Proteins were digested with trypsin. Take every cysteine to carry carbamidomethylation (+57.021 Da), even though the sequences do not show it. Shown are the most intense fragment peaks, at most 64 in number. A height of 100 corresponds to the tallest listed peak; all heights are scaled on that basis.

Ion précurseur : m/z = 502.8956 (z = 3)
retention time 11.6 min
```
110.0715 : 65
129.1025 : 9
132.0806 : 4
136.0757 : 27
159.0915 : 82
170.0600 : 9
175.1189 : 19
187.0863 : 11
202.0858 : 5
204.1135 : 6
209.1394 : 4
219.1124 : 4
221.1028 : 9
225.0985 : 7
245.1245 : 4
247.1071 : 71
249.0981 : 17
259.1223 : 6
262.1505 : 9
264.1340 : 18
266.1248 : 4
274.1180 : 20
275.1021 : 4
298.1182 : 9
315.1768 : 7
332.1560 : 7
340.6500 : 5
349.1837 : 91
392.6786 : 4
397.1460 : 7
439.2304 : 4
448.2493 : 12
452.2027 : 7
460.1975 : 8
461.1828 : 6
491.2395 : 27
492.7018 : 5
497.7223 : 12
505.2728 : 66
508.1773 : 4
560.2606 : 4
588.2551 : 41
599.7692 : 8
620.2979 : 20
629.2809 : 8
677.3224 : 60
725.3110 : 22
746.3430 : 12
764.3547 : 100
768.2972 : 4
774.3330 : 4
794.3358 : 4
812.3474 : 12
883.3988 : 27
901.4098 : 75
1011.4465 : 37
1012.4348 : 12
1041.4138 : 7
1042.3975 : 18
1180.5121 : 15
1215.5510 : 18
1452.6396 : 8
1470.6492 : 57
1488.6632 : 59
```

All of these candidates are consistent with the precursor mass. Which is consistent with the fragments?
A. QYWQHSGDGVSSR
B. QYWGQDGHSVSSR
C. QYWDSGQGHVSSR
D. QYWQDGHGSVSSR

Which one? A, QYWQHSGDGVSSR.

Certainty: confident, 99%
Fragment annotation:
110.0715 → Imm-H
136.0757 → Imm-Y
159.0915 → Imm-W
175.1189 → y1
225.0985 → HS internal
245.1245 → y2-NH3
262.1505 → y2
264.1340 → a2
266.1248 → QH internal
274.1180 → b2-H2O
275.1021 → b2-NH3
332.1560 → y3-NH3
349.1837 → y3
397.1460 → HSGD internal
448.2493 → y4
452.2027 → WQH internal
460.1975 → b3-H2O
461.1828 → b3-NH3
492.7018 → b8-H2O²⁺
505.2728 → y5
588.2551 → b4-H2O
599.7692 → y11-NH3²⁺
620.2979 → y6
677.3224 → y7
725.3110 → b5-H2O
746.3430 → y8-H2O
764.3547 → y8
812.3474 → b6-H2O
883.3988 → y9-H2O
901.4098 → y9
1012.4348 → y10-NH3
1041.4138 → b9-H2O
1042.3975 → b9-NH3
1215.5510 → y11